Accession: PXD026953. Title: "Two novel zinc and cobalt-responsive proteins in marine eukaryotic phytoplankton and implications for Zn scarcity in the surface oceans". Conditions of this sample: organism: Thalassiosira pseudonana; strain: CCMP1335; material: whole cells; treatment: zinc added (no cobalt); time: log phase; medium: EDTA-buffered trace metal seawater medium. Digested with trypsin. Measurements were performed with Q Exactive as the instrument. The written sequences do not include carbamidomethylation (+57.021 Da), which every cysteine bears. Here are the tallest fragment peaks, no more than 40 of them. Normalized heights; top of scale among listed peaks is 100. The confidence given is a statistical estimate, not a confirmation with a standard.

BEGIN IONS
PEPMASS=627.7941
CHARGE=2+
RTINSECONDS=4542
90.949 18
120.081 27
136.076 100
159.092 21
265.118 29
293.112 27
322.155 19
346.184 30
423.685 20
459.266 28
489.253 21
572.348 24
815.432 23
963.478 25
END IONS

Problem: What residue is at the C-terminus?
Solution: Arginine, symbol R.

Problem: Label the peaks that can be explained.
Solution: 346.18: y3 +NGR, 459.27: y4 +L, 572.35: y5 +L, 815.43: y7 +NE, 293.11: b2 +YE, 265.12: a2, 136.08: imm. Y

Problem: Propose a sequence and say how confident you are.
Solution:
1) YEM[+15.9949]NELLNGR: 0.99

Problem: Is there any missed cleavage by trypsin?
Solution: None present.

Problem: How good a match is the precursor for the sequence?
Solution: The theoretical m/z is 627.7928, which gives an error of +2.1 ppm.

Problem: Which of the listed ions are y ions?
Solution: y3, y4, y5 and y7.

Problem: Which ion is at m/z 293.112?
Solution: What appears at m/z 293.112 is b2, namely the first 2 residues (YE), charge 1+.